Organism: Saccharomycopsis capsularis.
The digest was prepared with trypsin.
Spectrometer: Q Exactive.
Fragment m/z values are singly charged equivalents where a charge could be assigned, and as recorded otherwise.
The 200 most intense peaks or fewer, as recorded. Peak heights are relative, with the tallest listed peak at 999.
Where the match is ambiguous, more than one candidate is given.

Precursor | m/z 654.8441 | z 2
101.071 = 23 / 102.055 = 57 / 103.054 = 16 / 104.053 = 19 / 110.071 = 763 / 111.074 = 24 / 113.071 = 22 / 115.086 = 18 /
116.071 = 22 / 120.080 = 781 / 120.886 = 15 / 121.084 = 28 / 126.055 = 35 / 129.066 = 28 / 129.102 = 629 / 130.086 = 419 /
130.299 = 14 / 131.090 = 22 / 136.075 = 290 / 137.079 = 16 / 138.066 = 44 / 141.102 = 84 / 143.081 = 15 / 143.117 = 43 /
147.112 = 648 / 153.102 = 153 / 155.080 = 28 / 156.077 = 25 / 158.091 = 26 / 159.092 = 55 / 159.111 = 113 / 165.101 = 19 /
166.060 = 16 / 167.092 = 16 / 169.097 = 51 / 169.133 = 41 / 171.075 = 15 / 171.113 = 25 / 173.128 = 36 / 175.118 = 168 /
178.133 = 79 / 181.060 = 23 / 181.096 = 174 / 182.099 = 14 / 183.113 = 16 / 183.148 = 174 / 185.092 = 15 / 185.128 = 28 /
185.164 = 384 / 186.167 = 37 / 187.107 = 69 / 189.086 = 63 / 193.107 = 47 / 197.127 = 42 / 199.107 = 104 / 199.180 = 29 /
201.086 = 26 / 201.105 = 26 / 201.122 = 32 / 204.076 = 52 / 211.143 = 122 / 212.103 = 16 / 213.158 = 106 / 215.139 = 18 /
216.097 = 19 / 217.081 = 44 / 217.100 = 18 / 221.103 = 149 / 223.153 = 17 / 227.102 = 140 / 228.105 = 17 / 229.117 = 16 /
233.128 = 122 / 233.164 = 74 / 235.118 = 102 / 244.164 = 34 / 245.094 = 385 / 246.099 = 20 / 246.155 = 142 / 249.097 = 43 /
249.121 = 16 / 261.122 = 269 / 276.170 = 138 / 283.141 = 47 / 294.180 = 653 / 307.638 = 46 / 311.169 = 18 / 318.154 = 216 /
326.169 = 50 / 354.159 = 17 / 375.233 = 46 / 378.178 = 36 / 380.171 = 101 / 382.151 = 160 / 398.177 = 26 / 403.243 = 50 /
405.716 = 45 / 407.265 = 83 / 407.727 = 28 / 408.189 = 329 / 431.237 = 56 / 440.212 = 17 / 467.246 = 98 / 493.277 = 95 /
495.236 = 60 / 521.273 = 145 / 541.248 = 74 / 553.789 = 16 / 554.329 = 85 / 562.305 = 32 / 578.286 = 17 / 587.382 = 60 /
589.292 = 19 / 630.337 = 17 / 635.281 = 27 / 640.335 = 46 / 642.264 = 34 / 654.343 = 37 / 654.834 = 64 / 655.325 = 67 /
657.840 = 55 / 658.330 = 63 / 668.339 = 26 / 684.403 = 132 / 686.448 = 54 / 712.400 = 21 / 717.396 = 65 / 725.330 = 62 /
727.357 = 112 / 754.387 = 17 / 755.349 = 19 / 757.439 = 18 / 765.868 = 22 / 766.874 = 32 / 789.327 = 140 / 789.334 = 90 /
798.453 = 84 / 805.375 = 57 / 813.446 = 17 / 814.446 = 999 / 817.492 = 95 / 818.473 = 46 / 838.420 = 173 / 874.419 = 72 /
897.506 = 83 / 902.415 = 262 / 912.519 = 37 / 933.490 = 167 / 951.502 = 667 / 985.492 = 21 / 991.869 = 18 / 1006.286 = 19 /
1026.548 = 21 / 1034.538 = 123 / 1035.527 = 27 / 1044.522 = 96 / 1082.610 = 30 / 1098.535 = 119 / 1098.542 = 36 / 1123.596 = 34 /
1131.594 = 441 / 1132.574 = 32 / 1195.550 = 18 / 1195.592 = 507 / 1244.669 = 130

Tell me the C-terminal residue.
Residue: lysine (K).

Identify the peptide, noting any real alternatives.
LPM(+15.99)HPYFIFK (0.99)

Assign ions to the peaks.
m/z 104.05: imm(M)
m/z 110.07: imm(H)
m/z 111.07: imm(H) iso1
m/z 120.08: imm(F)
m/z 121.08: imm(F) iso1
m/z 129.10: y1-H2O
m/z 130.09: y1-NH3
m/z 131.09: y1-NH3 iso1
m/z 136.08: imm(Y)
m/z 137.08: imm(Y) iso1
m/z 147.11: y1
m/z 183.15: a2
m/z 211.14: b2
m/z 217.10: PM(+15.99)-CO internal
m/z 233.13: PY-CO internal
m/z 235.12: HP internal
m/z 245.09: PM(+15.99) internal
m/z 246.10: PM(+15.99) internal iso1
m/z 261.12: PY internal
m/z 276.17: y2-H2O
m/z 294.18: y2
m/z 378.18: b6^2
m/z 382.15: PM(+15.99)H internal
m/z 398.18: HPY internal
m/z 407.27: y3
m/z 407.73: y6^2
m/z 408.19: PYF internal
m/z 431.24: b4-CH4SO
m/z 495.24: b4
m/z 521.27: PYFI internal
m/z 554.33: y4
m/z 642.26: PM(+15.99)HPY internal
m/z 668.34: PYFIF internal
m/z 717.40: y5
m/z 727.36: a6
m/z 755.35: b6
m/z 789.33: PM(+15.99)HPYF internal
m/z 814.45: y6
m/z 838.42: b7-CH4SO
m/z 874.42: a7
m/z 902.42: b7
m/z 951.50: y7
m/z 1034.54: y8-CH4SO
m/z 1098.54: y8
m/z 1131.59: y9-CH4SO
m/z 1195.59: y9

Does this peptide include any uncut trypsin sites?
Zero.

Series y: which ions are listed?
y1, y2, y3, y4, y5, y6, y7, y8 and y9.

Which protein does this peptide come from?
Cytochrome b (DASC09_054700, A0AAV5QX92, Saccharomycopsis crataegensis), residues 32 to 41.

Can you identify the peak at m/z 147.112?
m/z 147.112 corresponds to y1, i.e. the last residue (K), charge 1+.